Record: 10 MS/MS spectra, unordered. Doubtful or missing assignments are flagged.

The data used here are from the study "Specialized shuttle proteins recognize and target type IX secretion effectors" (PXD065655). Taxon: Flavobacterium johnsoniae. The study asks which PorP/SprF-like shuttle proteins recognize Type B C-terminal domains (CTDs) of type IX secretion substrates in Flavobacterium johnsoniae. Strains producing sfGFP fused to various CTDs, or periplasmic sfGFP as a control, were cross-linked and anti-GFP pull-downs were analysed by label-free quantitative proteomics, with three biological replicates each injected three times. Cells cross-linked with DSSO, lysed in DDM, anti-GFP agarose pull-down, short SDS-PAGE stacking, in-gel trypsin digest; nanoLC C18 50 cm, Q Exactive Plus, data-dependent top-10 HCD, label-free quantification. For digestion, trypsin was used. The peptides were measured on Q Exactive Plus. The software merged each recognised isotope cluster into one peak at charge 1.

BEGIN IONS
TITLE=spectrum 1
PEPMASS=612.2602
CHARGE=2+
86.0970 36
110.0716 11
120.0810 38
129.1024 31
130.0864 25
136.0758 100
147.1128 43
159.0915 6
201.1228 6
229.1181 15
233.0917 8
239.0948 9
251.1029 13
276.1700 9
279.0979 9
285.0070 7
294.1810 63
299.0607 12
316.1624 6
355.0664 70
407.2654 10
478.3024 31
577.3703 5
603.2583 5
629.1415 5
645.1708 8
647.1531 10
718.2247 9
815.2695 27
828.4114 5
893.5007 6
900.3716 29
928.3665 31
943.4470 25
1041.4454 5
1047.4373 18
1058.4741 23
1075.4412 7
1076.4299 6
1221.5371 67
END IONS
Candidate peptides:
1. YDDNDVAIFK, carrying an aluminium ion in place of three protons (+23.958 Da) at an undetermined site	0.90
Protein: Type IX secretion system membrane protein PorP/SprF (Fjoh_3951, A5FCV6)
Annotated peaks:
mz,ion
136.0758,immonium Y
294.1810,y2
147.1128,y1
120.0810,immonium F
86.0970,immonium L/I
129.1024,y1-18
478.3024,y4
130.0864,y1-17
251.1029,a2
407.2654,y3
647.1531,b5
279.0979,b2
276.1700,y2-18
629.1415,b5-18
603.2583,p-18^2+
577.3703,y5

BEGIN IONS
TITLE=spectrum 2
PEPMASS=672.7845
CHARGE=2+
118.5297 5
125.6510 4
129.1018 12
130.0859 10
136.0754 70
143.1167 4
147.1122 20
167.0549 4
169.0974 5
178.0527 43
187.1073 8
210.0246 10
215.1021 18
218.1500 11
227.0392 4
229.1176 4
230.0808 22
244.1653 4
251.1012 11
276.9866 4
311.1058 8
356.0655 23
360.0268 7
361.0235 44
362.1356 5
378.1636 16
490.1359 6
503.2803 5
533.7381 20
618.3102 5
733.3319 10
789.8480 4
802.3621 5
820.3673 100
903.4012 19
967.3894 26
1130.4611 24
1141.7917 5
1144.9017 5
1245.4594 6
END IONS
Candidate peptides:
1. VDYM(ox)SDDD(cam)LAK	0.70
Annotated peaks:
mz,ion
820.3673,y7
136.0754,immonium Y
967.3894,y8
1130.4611,y9
147.1122,y1
903.4012,y8-64
215.1021,b2
378.1636,b3
129.1018,y1-18
218.1500,y2
733.3319,y6
130.0859,y1-17
187.1073,a2
311.1058,internal-YM(ox)
490.1359,internal-SDDD(cam)
802.3621,y7-18
503.2803,y4
618.3102,y5

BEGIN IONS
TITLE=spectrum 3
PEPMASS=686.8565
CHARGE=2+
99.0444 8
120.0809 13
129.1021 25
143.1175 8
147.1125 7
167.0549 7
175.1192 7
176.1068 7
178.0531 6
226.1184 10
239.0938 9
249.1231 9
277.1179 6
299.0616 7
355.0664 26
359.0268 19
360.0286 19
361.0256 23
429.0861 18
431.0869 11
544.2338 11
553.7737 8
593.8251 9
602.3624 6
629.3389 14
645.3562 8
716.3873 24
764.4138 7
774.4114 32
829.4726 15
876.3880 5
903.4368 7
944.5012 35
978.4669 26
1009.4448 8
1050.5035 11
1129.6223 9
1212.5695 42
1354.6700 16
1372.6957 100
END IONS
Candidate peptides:
1. DAGK(cam)DIALEVER	0.70
Annotated peaks:
mz,ion
1372.6957,p
944.5012,y8
716.3873,y6
829.4726,y7
629.3389,y11^2+
544.2338,b5
1129.6223,y9
593.8251,y10^2+
645.3562,y5
175.1192,y1

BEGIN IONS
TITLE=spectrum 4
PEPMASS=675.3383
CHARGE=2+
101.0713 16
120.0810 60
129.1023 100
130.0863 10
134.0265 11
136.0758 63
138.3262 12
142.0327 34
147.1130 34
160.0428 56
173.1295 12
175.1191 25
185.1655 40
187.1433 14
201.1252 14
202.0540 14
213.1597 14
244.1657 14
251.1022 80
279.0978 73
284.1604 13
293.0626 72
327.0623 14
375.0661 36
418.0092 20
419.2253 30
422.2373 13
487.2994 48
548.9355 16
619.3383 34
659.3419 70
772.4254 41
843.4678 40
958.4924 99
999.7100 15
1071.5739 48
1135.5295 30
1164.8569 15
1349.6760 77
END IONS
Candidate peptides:
1. DYIDALD(cam)PSKR	0.75
Annotated peaks:
mz,ion
958.4924,y8
251.1022,a2
1349.6760,p
279.0978,b2
659.3419,y5
136.0758,immonium Y
1071.5739,y9
487.2994,y4
772.4254,y6
843.4678,y7
175.1191,y1
422.2373,y7^2+

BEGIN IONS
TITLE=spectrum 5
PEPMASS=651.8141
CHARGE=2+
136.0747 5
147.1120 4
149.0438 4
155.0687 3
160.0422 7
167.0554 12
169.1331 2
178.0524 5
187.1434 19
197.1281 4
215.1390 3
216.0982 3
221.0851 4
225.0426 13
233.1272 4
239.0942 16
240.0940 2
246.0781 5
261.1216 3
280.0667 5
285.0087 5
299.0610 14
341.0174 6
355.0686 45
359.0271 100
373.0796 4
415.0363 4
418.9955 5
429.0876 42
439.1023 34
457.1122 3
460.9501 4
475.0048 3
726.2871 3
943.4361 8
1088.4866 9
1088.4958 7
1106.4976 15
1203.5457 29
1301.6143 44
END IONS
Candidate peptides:
1. VPYS(fo)TATGYTSK	0.15
2. VPYSTATGYTS(fo)K	0.10
Annotated peaks (first sequence):
mz,ion
1203.5457,y11
1106.4976,y10
1088.4866,y10-18
943.4361,y9
136.0747,immonium Y
197.1281,b2
147.1120,y1
169.1331,a2

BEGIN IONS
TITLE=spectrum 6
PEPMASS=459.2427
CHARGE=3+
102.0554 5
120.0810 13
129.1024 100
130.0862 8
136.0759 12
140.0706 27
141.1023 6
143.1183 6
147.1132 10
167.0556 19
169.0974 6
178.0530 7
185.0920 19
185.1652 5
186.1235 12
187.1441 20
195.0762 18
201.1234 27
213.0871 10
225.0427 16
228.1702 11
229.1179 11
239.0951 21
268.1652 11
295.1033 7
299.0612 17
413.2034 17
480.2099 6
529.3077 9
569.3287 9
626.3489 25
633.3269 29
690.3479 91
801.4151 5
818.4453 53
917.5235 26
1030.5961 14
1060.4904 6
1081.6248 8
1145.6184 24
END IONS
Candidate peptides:
1. ETDIVKPLM(ox)E(cam)K	0.75
Annotated peaks:
mz,ion
129.1024,y1-18
690.3479,y5
818.4453,y6
917.5235,y7
626.3489,y5-64
1145.6184,y9
1030.5961,y8
213.0871,b2-18
147.1132,y1
1081.6248,y9-64
130.0862,y1-17
480.2099,y3
102.0554,a1
801.4151,y6-17

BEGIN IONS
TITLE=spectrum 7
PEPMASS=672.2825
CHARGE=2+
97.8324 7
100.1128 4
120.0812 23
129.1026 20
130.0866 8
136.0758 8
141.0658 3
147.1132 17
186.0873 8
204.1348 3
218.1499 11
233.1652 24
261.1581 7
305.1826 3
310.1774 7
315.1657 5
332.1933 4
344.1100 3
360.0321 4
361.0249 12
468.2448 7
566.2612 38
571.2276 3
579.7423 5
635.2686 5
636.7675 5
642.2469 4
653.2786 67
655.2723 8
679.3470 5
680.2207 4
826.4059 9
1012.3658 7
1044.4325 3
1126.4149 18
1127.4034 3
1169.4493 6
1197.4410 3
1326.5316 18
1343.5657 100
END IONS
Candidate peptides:
1. ANNNEDNFANAK and a sodium ion in place of a proton (+21.982 Da), position not fixed by the fragments	0.90
Protein: Tetratricopeptide TPR_2 repeat protein (Fjoh_2585, A5FGQ1)
Annotated peaks:
mz,ion
1343.5657,p
120.0812,immonium F
129.1026,y1-18
1126.4149,b10
147.1132,y1
218.1499,y2
130.0866,y1-17
186.0873,b2
1012.3658,b9
1169.4493,a11
579.7423,y10^2+
315.1657,y3-17
636.7675,y11^2+
680.2207,b6
332.1933,y3
1197.4410,b11
1044.4325,y9
571.2276,y10-17^2+

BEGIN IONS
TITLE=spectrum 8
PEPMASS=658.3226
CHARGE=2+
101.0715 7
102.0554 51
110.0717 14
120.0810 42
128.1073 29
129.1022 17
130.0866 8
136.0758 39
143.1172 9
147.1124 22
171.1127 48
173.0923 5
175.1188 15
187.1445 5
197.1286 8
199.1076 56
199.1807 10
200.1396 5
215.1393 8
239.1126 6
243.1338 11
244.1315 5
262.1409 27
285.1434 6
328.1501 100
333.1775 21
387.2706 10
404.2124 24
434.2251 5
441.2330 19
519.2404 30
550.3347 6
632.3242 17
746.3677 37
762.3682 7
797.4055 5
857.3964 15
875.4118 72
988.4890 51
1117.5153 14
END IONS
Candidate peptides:
1. (fo)-GIELENIDAADK	0.85
Explained intensity: 73%
Annotated peaks:
mz,ion
328.1501,b3
875.4118,y8
199.1076,b2
102.0554,immonium E
988.4890,y9
171.1127,a2
746.3677,y7
519.2404,y5
262.1409,y2
404.2124,y4
147.1124,y1
333.1775,y3
441.2330,b4
129.1022,y1-18
632.3242,y6
857.3964,y8-18
243.1338,internal-IE
215.1393,internal-IE-28
130.0866,y1-17
244.1315,y2-18
797.4055,b7

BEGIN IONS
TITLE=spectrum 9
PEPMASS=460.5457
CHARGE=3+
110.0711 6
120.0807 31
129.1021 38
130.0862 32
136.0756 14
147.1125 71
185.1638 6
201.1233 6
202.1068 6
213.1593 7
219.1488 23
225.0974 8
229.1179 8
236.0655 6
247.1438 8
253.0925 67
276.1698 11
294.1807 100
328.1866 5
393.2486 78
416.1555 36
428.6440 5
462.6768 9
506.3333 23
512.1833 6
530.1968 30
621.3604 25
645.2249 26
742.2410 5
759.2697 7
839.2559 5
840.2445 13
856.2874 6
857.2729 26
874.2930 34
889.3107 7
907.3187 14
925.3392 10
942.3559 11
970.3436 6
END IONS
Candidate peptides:
1. DHYNN(deam)NDIVFK	0.85
2. DHYNNN(deam)DIVFK	0.10
3. DHYN(deam)NNDIVFK	0.05
Explained intensity: 90%
Protein: Conserved repeat domain protein (Fjoh_3952, A5FCV7)
Annotated peaks (first sequence):
mz,ion
294.1807,y2
393.2486,y3
147.1125,y1
253.0925,b2
129.1021,y1-18
416.1555,b3
874.2930,b7
130.0862,y1-17
120.0807,immonium F
530.1968,b4
857.2729,b7-17
645.2249,b5
621.3604,y5
506.3333,y4
219.1488,internal-VF-28
136.0756,immonium Y
276.1698,y2-18
225.0974,a2
229.1179,internal-DI
247.1438,internal-VF
213.1593,internal-IV
759.2697,b6
856.2874,b7-18
201.1233,internal-DI-28
110.0711,immonium H
970.3436,b8-17
185.1638,internal-IV-28
512.1833,b4-18
428.6440,b7-18^2+
742.2410,b6-17
328.1866,internal-DIV

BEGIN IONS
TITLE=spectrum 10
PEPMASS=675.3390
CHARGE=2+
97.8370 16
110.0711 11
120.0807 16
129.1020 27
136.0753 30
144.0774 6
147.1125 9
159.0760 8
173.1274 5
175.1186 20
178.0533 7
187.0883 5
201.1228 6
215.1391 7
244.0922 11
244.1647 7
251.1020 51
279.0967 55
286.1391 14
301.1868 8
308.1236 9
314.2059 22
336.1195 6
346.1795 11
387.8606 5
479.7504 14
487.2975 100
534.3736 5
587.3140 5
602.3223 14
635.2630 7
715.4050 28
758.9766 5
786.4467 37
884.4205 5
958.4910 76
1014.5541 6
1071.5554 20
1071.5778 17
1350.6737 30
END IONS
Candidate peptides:
1. DYID(cam)ALDPSKR	0.75
Annotated peaks:
mz,ion
487.2975,y4
958.4910,y8
279.0967,b2
251.1020,a2
786.4467,y7
136.0753,immonium Y
715.4050,y6
175.1186,y1
1071.5778,y9
286.1391,internal-ID(cam)
479.7504,y8^2+
602.3223,y5
244.0922,internal-D(cam)A
635.2630,b5